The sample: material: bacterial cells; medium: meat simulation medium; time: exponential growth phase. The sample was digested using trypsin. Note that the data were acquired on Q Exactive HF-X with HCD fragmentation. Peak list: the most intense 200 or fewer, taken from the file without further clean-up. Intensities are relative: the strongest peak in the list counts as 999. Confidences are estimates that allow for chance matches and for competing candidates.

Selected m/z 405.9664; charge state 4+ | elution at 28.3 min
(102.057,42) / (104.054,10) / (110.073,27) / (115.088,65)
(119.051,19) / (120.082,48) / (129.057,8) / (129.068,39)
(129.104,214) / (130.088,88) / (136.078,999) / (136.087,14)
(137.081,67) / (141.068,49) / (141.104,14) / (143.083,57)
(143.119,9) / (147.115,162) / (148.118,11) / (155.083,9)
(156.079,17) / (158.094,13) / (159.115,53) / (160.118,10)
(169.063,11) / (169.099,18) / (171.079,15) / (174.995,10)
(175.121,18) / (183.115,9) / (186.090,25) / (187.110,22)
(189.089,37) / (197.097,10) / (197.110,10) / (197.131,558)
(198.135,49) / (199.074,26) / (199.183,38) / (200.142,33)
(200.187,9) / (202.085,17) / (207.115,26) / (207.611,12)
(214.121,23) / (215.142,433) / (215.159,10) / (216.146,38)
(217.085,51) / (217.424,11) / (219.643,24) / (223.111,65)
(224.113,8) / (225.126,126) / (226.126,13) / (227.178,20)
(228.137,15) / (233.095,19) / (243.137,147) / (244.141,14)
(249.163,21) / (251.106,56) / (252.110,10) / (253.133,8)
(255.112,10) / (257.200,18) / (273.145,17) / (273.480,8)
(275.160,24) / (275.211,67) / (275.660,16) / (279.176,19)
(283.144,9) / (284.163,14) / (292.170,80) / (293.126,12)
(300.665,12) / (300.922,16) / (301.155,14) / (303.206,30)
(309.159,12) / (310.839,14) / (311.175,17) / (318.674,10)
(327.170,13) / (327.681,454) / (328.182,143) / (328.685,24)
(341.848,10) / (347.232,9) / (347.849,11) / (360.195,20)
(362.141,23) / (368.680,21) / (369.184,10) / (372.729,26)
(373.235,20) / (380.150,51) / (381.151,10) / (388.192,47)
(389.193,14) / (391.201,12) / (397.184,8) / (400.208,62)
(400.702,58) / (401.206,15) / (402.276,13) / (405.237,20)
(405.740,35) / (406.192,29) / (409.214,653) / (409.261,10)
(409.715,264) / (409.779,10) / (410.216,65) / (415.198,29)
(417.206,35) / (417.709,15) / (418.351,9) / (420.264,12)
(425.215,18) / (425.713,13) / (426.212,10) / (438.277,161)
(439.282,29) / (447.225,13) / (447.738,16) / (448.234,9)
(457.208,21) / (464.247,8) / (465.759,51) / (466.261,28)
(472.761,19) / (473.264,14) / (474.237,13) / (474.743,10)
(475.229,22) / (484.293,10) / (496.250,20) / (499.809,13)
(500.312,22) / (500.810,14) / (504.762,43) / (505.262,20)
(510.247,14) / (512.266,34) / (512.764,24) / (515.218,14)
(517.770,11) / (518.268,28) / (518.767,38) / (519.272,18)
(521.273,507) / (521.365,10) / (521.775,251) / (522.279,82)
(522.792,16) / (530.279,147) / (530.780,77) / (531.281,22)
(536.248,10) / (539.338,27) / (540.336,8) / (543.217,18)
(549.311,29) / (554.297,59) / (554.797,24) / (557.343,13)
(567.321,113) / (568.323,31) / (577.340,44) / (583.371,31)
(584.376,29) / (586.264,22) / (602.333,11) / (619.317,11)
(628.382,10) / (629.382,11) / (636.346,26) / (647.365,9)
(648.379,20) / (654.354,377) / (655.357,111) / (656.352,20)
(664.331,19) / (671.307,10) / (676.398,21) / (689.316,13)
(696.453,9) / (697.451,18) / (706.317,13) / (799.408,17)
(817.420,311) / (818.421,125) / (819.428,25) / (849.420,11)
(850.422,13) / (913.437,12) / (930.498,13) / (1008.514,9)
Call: AAANSVVNAM[+15.9949]HHVGVK (fairly high)
Modified residues: oxidation on M10
Chemical formula: C68H113N23O21S
Mass error: +10.0 ppm
Share of listed intensity explained: 10%
Bond coverage: 11 of 15
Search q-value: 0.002
Measured neutral mass: 1619.836 Da
Order not shown by the fragments: N4-S5, A9-M10, G14-V15
Fragment annotation:
y1	147.115
y3	303.206
y4	402.276
y5	539.338
y6	676.398
y8²⁺	447.738
y9	1008.514
y9²⁺	504.762
y10²⁺	554.297
b2	143.083
b3	214.121
b5	415.198
y1-H2O	129.104
y1-NH3	130.088
y9-CH4SO²⁺	472.761
b5-H2O	397.184
a2	115.088
imm(M)	104.054
imm(H)	110.073
y1 M+1	148.118
y9-CH4SO²⁺ M+1	473.264
y9²⁺ M+1	505.262
y10²⁺ M+1	554.797